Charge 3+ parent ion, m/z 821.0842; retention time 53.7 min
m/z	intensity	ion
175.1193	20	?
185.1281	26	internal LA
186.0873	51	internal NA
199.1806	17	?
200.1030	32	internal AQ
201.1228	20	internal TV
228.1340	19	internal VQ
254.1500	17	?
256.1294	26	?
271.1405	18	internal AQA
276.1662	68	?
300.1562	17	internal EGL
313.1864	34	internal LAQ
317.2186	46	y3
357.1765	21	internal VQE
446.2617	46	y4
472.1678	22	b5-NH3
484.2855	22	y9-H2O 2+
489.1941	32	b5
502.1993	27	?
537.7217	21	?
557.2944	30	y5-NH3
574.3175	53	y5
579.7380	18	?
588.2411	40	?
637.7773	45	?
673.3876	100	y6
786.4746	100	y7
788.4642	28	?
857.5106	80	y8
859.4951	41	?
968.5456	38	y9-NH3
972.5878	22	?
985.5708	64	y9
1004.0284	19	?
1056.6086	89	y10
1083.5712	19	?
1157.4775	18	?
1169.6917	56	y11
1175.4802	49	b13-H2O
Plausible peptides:
* TSDNAGDGTTTATVLAQAIVQEGLK (90%)
Mods: none
Theoretical neutral mass: 2460.2344 Da
Share of listed intensity explained: 71%
Bonds covered: 10 of 24

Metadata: Digestion of the proteins employed trypsin. Instrument for these spectra: Q Exactive.